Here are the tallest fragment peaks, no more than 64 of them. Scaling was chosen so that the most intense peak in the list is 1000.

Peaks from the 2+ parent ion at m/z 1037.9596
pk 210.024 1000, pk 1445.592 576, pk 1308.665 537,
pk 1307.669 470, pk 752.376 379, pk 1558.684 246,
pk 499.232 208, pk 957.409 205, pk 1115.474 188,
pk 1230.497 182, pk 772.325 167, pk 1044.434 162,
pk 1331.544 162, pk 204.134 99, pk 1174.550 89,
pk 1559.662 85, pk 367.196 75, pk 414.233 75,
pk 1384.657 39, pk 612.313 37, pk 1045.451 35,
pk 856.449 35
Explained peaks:
204.134: y2
367.196: y3
499.232: b6-H2O
612.313: b7-H2O
772.325: y7
957.409: y9
1044.434: y10
1115.474: y11
1230.497: y12
1331.544: y13
1445.592: y14
1558.684: y15
ID: ATVGGMINTDASGQGSC[Carbamidomethyl]TYGK
Reliability: 99%
Alternatives: -
Elemental formula: C83H135N25O33S2; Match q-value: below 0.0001; From protein: D-2-hydroxyglutarate dehydrogenase (ydiJ, Q88EH0); Position in protein: 151-171; Measured neutral mass: 2073.905 Da; Order not shown by the fragments: A1-M6, G13-Q14, G15-T18, G20-K21

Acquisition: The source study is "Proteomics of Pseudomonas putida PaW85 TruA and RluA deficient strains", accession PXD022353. Sample: Pseudomonas putida KT2440. The sample: strain: PaW85 (KT2440 isogenic); material: whole cells; genotype: rluA deletion; medium: M9 glucose + casamino acids; time: mid-log phase. Enzyme used for proteolysis: trypsin. Instrument = LTQ Orbitrap XL.